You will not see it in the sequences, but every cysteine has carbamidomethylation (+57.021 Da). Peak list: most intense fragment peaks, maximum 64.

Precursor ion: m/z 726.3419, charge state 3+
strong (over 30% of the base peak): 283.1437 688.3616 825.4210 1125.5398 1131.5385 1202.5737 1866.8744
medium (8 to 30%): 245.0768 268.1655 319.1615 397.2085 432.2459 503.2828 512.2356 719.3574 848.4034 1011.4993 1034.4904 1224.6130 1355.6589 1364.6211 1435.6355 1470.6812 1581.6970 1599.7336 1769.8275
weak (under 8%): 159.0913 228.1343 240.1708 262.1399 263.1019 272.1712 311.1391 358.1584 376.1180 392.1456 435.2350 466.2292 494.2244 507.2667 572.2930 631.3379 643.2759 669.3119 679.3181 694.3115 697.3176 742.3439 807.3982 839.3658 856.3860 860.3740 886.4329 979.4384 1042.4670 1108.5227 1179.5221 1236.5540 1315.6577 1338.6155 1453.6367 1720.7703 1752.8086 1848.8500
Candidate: YFPGIEDMVNWHGQALGDK
Estimated probability: 0.99
Chemical formula: C99H141N25O29S; Calculated monoisotopic mass: 2176.0048 Da; Precursor mass error: -0.4 ppm; Explained intensity: 57%; Bond coverage: 15 of 18; Neutral mass: 2176.004 Da; Order taken from the database: Y1-F2, G4-I5, D18-K19
Ion assignments:
| m/z | ion |
|---|---|
| 1866.8744 | y17+ |
| 283.1437 | a2+ |
| 825.4210 | y8+ |
| 688.3616 | y7+ |
| 1125.5398 | y10+ |
| 1599.7336 | y14+ |
| 512.2356 | PGIED internal |
| 1011.4993 | y9+ |
| 1224.6130 | y11+ |
| 1355.6589 | y12+ |
| 1769.8275 | y16+ |
| 1470.6812 | y13+ |
| 319.1615 | y3+ |
| 397.2085 | PGIE internal |
| 245.0768 | ED internal |
| 503.2828 | y5+ |
| 432.2459 | y4+ |
| 268.1655 | PGI internal |
| 159.0913 | immonium W |
| 1752.8086 | y16-NH3+ |
| 358.1584 | IED internal |
| 1108.5227 | y10-NH3+ |
| 643.2759 | PGIEDM internal |
| 262.1399 | y2+ |
| 311.1391 | b2+ |
| 376.1180 | EDM internal |
| 1338.6155 | y12-NH3+ |
| 631.3379 | y6+ |
Probably mixed in: INNEFDEIAPWEFHYPR/3 at m/z 726.34, with b2+ 228.1343, y2+ 272.1712, y3+ 435.2350, y4+ 572.2930, y5+ 719.3574, y6+ 848.4034, y7+ 1034.4904, y8+ 1131.5385, y9+ 1202.5737, y10+ 1315.6577

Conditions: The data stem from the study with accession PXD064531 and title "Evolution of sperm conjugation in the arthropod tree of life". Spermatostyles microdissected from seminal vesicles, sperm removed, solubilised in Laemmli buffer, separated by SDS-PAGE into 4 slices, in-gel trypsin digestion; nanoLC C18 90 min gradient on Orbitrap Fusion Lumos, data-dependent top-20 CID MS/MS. The protease here was trypsin. Acquisition was done on Orbitrap Fusion Lumos.